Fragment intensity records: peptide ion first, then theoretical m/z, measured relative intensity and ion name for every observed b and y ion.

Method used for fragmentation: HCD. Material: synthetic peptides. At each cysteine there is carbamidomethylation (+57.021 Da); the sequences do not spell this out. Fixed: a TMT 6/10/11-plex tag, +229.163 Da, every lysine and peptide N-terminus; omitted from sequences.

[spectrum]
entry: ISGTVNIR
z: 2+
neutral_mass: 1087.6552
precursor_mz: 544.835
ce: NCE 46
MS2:
175.119	10000 y1
288.203	1801 y2
343.254	3401 b1
402.246	700 y3
430.286	1801 b2
487.308	3401 b3
501.314	800 y4
588.355	9600 b4
602.362	300 y5
687.424	2600 b5
746.416	2900 y7
801.467	2400 b6

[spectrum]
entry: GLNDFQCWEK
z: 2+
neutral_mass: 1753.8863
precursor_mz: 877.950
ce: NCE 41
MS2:
287.192	4399 b1
376.276	3701 y1
400.276	1899 b2
505.318	1700 y2
514.319	2000 b3
629.346	10000 b4
691.398	1300 y3
776.414	1899 b5
851.428	1100 y4
904.473	1801 b6
979.487	400 y5
1064.503	700 b7
1126.555	500 y6
1241.582	100 y7
1250.583	200 b8
1379.625	200 b9

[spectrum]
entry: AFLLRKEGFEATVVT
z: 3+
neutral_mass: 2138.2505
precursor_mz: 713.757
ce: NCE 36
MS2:
120.066	1449 y1
219.134	2174 y2
301.207	580 b1
415.776	145 b5^2+
448.276	290 b2
561.360	435 b3
658.926	870 b7^2+
687.437	290 b8^2+
760.971	580 b9^2+
825.493	3623 b10^2+
846.498	1015 y13^2+
861.011	4929 b11^2+
911.535	10000 b12^2+
961.069	2610 b13^2+
1010.603	290 b14^2+

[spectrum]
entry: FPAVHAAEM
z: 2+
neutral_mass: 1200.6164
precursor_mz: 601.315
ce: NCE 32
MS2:
150.058	100 y1
279.101	200 y2
377.239	1400 b1
391.232	9502 b5^2+
426.750	6802 b6^2+
462.269	3999 b7^2+
526.790	3301 b8^2+
545.328	1899 b3
558.234	600 y5
644.397	10000 b4
657.302	100 y6
781.456	1300 b5
825.392	300 y8
852.493	300 b6
923.530	100 b7

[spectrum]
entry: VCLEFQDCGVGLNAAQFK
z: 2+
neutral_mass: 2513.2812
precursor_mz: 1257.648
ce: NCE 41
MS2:
329.239	7798 b1
376.276	6602 y1
489.269	10000 b2
523.344	5298 y2
602.353	4500 b3
651.403	2500 y3
722.440	2300 y4
731.396	9502 b4
793.477	1400 y5
878.464	2700 b5
907.520	1000 y6
1006.523	1600 b6
1020.604	200 y7
1077.625	600 y8
1121.550	2100 b7
1281.581	500 b8
1338.602	700 b9
1437.670	400 b10

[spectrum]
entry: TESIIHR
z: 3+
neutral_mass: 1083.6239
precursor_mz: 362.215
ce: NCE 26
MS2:
156.593	400 y2^2+
175.119	3999 y1
213.135	200 y3^2+
269.677	200 y4^2+
312.178	10000 y2
425.262	6401 y3
538.346	1300 y4
547.292	3501 b3
660.377	2100 b4
773.461	200 b5

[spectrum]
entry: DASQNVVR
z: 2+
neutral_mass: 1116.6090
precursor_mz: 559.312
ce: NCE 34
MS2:
175.119	10000 y1
274.187	700 y2
345.197	3601 b1
373.256	300 y3
416.234	1000 b2
487.299	600 y4
503.266	1000 b3
631.325	2000 b4
702.389	1000 y6
745.368	6099 b5
773.426	4299 y7
844.436	5200 b6
943.505	3401 b7

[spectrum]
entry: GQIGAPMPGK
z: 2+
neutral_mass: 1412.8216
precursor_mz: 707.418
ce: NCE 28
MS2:
287.192	1100 b1
376.276	1801 y1
415.250	3799 b2
433.297	400 y2
528.334	3701 b3
530.350	9102 y3
585.356	2700 b4
656.393	9902 b5
661.390	700 y4
753.446	500 b6
758.443	10000 y5
829.480	1500 y6
884.486	3601 b7
886.502	3701 y7
1127.644	400 y9

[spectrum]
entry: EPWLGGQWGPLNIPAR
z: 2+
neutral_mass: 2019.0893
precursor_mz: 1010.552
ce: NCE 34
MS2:
175.119	900 y1
246.156	100 y2
343.209	2600 y3
359.213	10000 b1
570.336	400 y5
642.345	1500 b3
755.429	1600 b4
780.473	700 y7
812.450	500 b5
831.449	1700 y15^2+
837.494	1400 y8
869.472	300 b6
997.530	800 b7
1023.573	1000 y9
1151.632	200 y10
1183.610	400 b8
1208.653	500 y11
1240.631	400 b9
1265.675	1801 y12
1378.759	700 y13
1564.811	200 b12
1661.891	1200 y15
1677.895	100 b13

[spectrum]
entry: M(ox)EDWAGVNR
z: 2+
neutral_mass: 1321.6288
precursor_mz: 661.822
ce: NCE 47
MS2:
175.119	8701 y1
289.162	1500 y2
388.230	3501 y3
445.252	2000 y4
516.289	1801 y5
621.275	1000 b3
702.368	10000 y6
817.395	1300 y7
946.438	1300 y8

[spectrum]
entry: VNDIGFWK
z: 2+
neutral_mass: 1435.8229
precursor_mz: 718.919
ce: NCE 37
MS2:
329.239	2500 b1
376.276	3601 y1
443.282	1000 b2
558.308	10000 b3
562.355	3201 y2
671.393	1600 b4
709.423	1200 y3
728.414	2200 b5
766.445	3999 y4
875.482	2200 b6
879.529	3401 y5
994.556	700 y6
1061.562	800 b7
1108.599	2000 y7

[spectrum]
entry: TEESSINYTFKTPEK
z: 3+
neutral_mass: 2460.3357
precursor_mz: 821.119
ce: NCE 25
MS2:
331.218	800 b1
376.276	2200 y1
460.260	1801 b2
530.842	2100 y5^2+
589.303	1600 b3
602.371	7202 y3
604.376	1700 y6^2+
654.900	1200 y7^2+
676.335	700 b4
703.419	3601 y4
736.432	1300 y8^2+
763.367	1100 b5
793.453	1300 y9^2+
876.451	1400 b6
879.969	6802 b11^2+
893.511	1000 y11^2+
930.493	10000 b12^2+
937.027	2800 y12^2+
990.494	1600 b7
1001.549	2600 y13^2+
1043.541	2800 b14^2+
1060.677	1000 y5
1066.070	1100 y14^2+
1207.745	700 y6
1254.605	600 b9